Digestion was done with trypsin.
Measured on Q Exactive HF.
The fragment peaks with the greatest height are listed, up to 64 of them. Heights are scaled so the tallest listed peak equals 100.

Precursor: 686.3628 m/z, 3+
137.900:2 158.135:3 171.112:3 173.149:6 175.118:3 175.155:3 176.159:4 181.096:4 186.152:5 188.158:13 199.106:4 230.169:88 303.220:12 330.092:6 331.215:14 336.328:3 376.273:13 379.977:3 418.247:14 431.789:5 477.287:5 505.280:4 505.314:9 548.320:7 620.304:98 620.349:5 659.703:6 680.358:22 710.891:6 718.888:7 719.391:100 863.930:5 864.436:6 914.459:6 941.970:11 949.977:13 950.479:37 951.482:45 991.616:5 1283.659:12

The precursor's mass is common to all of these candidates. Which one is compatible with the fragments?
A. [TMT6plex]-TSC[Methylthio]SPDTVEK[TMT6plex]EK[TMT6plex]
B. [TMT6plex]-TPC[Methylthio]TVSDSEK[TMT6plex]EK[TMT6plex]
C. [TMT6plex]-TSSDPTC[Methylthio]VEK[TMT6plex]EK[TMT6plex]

C: [TMT6plex]-TSSDPTC[Methylthio]VEK[TMT6plex]EK[TMT6plex]. b and y ions with a match: 7 for A, 6 for B and 10 for C.

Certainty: very strong
Explained peaks: 719.391 is y8(2+), 620.304 is b4, 230.169 is tag ion, 680.358 is p-H2O(3+), 331.215 is b1, 418.247 is b2, 376.273 is y1, 303.220 is a1, 505.314 is y2, 864.436 is y11(2+) isotope, 431.789 is y3(2+), 477.287 is a3, 991.616 is y4, 863.930 is y11(2+), 181.096 is PT-H2O internal, 505.280 is b3, 199.106 is PT internal, 171.112 is PT-CO internal